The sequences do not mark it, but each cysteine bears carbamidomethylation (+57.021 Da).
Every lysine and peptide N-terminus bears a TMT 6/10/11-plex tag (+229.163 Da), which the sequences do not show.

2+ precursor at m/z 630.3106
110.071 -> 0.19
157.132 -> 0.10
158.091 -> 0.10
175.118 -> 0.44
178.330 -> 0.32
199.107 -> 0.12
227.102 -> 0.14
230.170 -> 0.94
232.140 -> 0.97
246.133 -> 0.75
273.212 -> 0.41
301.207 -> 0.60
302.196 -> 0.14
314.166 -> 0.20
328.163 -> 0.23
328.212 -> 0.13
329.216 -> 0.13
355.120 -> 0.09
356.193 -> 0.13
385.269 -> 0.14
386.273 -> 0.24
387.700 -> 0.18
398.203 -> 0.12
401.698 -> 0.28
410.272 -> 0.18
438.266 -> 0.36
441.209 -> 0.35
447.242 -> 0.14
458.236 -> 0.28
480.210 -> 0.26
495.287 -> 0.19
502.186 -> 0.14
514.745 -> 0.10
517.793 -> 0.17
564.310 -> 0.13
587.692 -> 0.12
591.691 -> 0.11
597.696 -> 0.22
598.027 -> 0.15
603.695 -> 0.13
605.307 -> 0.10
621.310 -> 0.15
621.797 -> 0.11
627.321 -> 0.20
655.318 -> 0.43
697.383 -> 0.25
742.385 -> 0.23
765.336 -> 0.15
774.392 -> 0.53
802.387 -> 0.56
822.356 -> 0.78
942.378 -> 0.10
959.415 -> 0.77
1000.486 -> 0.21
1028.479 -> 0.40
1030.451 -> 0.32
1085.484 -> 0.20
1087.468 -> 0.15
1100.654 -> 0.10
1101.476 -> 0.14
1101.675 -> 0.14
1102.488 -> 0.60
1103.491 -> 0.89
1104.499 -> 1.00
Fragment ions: 232.140: y_2, 230.170: tag ion, 822.356: y_7, 959.415: y_8, 301.207: b_1, 802.387: b_5, 774.392: a_5, 175.118: y_1, 655.318: b_4, 273.212: a_1, 1028.479: b_7, 438.266: b_2, 441.209: y_4-NH3, 458.236: y_4, 401.698: b_5^2, 480.210: y_8^2, 328.163: b_4^2, 1000.486: a_7, 627.321: a_4, 495.287: b_3, 110.071: immonium H, 410.272: a_2, 621.310: p-H2O^2, 765.336: y_6, 502.186: int(HGCF), 227.102: int(PE), 199.107: int(PE-CO), 621.797: p-NH3^2, 158.091: y_1-NH3, 605.307: y_5, 514.745: b_7^2, 355.120: int(HGC)
Matches:
  AHGCFPEGR	0.99
Calculated mass: 1258.6080 Da; Bond coverage: 7 of 8; Protein's organism: Homo sapiens; Neutral mass: 1258.607 Da

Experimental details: Species sampled: Homo sapiens. Protein digestion was performed with trypsin. MS2 spectra: HCD, acquired on Orbitrap Fusion Lumos.